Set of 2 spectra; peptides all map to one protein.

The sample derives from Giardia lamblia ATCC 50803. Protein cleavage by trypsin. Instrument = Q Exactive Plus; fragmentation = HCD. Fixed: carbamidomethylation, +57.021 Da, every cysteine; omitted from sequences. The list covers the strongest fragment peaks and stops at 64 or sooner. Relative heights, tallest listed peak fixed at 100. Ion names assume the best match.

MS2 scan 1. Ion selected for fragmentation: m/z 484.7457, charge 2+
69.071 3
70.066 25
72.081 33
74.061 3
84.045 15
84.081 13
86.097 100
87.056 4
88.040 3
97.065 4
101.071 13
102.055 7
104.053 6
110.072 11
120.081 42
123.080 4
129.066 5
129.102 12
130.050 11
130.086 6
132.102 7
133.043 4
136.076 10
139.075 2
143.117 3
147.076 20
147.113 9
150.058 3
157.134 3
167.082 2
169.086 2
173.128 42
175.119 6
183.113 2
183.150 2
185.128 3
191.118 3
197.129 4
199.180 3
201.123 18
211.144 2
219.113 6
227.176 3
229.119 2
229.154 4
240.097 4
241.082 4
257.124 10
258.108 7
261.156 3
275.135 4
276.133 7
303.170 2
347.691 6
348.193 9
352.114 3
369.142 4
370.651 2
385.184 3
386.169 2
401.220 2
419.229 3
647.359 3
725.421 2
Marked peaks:
| m/z | ion |
|---|---|
| 86.097 | L/I immonium |
| 120.081 | F immonium |
| 173.128 | a2 |
| 147.076 | y1 |
| 201.123 | b2 |
| 84.045 | Q-NH3 immonium |
| 101.071 | Q immonium |
| 130.050 | y1-NH3 |
| 257.124 | y2-H2O |
| 348.193 | b3 |
| 276.133 | int(FQ) |
| 258.108 | y2-NH3 |
| 219.113 | int(FA) |
| 129.066 | y1-H2O |
| 275.135 | y2 |
| 419.229 | b4 |
| 385.184 | y3-H2O |
| 191.118 | int(FA-CO) |
| 386.169 | y3-NH3 |
| 401.220 | b4-H2O |
| 183.113 | b2-H2O |
Proposed peptides:
#1 SLFAFQQQ (almost certain)

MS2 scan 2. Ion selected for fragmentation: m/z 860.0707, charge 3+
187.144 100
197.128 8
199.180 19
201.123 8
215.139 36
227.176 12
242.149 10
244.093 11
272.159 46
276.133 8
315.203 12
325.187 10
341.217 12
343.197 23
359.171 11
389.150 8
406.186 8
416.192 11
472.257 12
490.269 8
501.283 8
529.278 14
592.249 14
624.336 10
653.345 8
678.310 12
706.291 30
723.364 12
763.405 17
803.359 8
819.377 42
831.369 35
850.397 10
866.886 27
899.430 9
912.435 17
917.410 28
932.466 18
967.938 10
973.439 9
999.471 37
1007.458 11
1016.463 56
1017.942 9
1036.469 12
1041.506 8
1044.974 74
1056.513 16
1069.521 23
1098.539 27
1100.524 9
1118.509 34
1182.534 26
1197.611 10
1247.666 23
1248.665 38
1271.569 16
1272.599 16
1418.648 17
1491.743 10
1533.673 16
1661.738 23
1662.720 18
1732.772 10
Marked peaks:
| m/z | ion |
|---|---|
| 187.144 | a2 |
| 1044.974 | y20²⁺ |
| 1016.463 | y19²⁺ |
| 272.159 | b3 |
| 819.377 | y7 |
| 215.139 | b2 |
| 831.369 | y15²⁺ |
| 1118.509 | y21²⁺ |
| 706.291 | y6 |
| 917.410 | y17²⁺ |
| 866.886 | y16²⁺ |
| 1182.534 | y23²⁺ |
| 1069.521 | y9 |
| 1661.738 | y15 |
| 343.197 | b4 |
| 199.180 | int(II-CO) |
| 932.466 | y8 |
| 1418.648 | y12 |
| 1271.569 | y11 |
| 1533.673 | y13 |
| 592.249 | y5 |
| 529.278 | b6-H2O |
| 315.203 | a4 |
| 1036.469 | y20-NH3²⁺ |
| 227.176 | int(II) |
| 341.217 | int(IIN) |
| 472.257 | b5-H2O |
| 244.093 | int(GAD) |
| 1007.458 | y19-H2O²⁺ |
| 325.187 | b4-H2O |
| 967.938 | y18²⁺ |
| 1732.772 | y16 |
| 242.149 | int(IGA) |
| 197.128 | b2-H2O |
| 490.269 | b5 |
| 276.133 | int(GAF) |
| 406.186 | y3 |
Proposed peptides:
#1 TIGAFGPTTAGADFSDHIINGECAR (almost certain)

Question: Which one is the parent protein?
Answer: Clathrin heavy chain (GL50803_00102108, A8B515, Giardia intestinalis).